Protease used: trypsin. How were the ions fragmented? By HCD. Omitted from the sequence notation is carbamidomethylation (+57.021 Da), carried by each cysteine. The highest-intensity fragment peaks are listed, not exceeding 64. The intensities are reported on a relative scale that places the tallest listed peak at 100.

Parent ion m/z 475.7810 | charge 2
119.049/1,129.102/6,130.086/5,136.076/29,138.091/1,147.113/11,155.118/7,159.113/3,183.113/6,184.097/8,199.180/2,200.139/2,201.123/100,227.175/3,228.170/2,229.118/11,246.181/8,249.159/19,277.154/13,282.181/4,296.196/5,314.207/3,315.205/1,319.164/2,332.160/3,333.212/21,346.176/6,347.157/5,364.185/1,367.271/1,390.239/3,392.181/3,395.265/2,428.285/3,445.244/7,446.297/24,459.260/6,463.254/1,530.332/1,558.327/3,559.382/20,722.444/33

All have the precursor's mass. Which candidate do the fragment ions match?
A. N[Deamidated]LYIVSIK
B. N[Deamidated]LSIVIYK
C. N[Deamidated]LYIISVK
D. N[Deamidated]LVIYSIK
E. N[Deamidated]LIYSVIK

(C)
Matches (b and y ions) = 6 for A, 3 for B, 8 for C, 3 for D and 4 for E.

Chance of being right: 0.99
Assignments: 147.11 (y1) | 246.18 (y2) | 333.21 (y3) | 446.30 (y4) | 559.38 (y5) | 722.44 (y6) | 229.12 (b2) | 392.18 (b3) | 129.10 (y1-H2O) | 130.09 (y1-NH3) | 228.17 (y2-H2O) | 315.21 (y3-H2O) | 428.29 (y4-H2O) | 201.12 (a2) | 364.19 (a3) | 199.18 (int II-CO) | 227.18 (int II) | 249.16 (int LY-CO) | 277.15 (int LY) | 296.20 (int IIS-H2O) | 314.21 (int IIS) | 390.24 (int LYI) | 136.08 (imm Y)